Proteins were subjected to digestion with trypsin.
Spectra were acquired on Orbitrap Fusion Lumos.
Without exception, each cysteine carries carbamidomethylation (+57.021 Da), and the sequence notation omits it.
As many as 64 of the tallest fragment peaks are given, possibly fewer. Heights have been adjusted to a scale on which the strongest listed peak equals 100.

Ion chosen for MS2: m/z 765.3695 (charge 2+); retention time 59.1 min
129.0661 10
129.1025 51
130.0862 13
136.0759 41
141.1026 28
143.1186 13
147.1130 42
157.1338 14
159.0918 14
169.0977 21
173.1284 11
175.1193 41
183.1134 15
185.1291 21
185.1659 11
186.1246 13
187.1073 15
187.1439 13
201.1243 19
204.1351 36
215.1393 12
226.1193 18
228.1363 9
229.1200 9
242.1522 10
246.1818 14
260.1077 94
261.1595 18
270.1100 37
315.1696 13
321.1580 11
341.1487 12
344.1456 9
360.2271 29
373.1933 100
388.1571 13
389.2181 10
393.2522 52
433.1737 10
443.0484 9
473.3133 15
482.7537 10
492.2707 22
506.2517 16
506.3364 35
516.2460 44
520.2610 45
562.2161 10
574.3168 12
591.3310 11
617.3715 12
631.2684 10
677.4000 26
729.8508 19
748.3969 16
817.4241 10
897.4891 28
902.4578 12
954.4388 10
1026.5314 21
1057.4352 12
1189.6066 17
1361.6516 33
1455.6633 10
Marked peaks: y1 147.1130; y2 204.1351; y4 360.2271; y5 473.3133; y7 677.4000; y9 897.4891; y10 1026.5314; y11 1189.6066; y13 1361.6516; y14++ 729.8508; b2 169.0977; b3 226.1193; b4 341.1487; b10 1057.4352; y1-H2O 129.1025; y1-NH3 130.0862; y2-H2O 186.1246; y2-NH3 187.1073; a2 141.1026; internal PGD 270.1100; internal PGDY 433.1737; internal PGDYE 562.2161; immonium Y 136.0759
Proposed peptide: APGDYEGYGFLGVGK
Certainty: 99%
Other contenders: n/a
Mods: none | Measured neutral mass: 1528.724 Da | Order not shown by the fragments: G7-Y8, G9-F10, G12-V13